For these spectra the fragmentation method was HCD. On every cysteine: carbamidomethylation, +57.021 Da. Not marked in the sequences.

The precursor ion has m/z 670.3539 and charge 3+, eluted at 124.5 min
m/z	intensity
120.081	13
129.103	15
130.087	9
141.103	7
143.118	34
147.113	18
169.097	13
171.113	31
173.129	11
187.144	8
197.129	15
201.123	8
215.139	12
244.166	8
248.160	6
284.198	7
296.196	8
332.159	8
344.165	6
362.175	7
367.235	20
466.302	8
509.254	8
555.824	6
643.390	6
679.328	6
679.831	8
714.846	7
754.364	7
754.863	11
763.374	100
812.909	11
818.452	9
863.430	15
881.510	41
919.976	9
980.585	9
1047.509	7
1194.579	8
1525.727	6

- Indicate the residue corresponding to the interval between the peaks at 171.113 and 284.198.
  Observed 113.085, residue mass 113.084, matched to leucine or isoleucine (L/I).

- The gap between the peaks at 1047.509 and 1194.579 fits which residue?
  The peaks are 147.070 apart, matching phenylalanine (F) with residue mass 147.068.

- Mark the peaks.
  763.374 = y(13)(2+), 143.118 = a(2), 171.113 = b(2), 367.235 = b(4)-H2O, 147.113 = y(1), 863.430 = y(15)(2+), 197.129 = int. VP, 129.103 = y(1)-H2O, 169.097 = int. PA, 120.081 = F immonium, 215.139 = int. IT, 173.129 = int. TV-CO, 754.863 = y(13)-NH3(2+), 812.909 = y(14)(2+), 919.976 = y(16)(2+), 130.087 = y(1)-NH3, 818.452 = y(7), 332.159 = int. PAY, 187.144 = int. IT-CO, 201.123 = int. TV, 466.302 = b(5)-H2O, 679.831 = y(11)(2+) 13C, 1194.579 = y(10), 284.198 = b(3), 714.846 = y(12)(2+), 754.364 = y(13)-H2O(2+), 141.103 = int. PA-CO, 1047.509 = y(9), 1525.727 = y(13), 679.328 = y(11)(2+), 248.160 = y(2)

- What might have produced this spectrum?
    AVITVPAYFNDSQRQATK | confident